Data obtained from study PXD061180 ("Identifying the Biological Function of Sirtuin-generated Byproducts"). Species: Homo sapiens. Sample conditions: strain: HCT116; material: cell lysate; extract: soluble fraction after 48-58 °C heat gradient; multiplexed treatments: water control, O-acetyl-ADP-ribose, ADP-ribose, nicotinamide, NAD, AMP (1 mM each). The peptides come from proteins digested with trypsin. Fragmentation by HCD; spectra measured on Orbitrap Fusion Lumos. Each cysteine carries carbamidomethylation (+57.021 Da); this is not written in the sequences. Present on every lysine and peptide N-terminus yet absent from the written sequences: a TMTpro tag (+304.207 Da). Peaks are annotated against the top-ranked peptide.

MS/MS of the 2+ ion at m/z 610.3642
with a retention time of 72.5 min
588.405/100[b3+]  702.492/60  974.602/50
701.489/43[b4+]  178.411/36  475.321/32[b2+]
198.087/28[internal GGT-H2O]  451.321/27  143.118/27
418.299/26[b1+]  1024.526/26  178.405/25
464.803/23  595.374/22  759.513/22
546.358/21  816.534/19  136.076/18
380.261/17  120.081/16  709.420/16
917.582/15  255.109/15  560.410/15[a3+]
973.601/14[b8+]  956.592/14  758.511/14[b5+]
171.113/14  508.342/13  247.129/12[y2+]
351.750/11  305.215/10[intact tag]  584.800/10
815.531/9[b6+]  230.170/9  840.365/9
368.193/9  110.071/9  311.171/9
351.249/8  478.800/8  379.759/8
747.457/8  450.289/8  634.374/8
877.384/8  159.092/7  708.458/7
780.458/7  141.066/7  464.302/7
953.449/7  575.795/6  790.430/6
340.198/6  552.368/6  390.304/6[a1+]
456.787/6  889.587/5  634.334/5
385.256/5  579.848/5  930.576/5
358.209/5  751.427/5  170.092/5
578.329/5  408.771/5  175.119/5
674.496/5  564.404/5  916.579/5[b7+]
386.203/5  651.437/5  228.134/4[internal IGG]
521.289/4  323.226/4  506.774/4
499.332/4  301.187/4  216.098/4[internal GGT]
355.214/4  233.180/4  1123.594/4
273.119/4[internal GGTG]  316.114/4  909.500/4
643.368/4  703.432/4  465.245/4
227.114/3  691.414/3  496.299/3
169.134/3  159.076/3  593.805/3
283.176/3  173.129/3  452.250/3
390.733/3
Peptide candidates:
1. IGIIGGTGLD (99%)
Modified residues: only the fixed ones
Theoretical neutral mass: 1218.7144 Da
Mass error: -0.5 ppm
Bond coverage: 8 of 9
Measured neutral mass: 1218.714 Da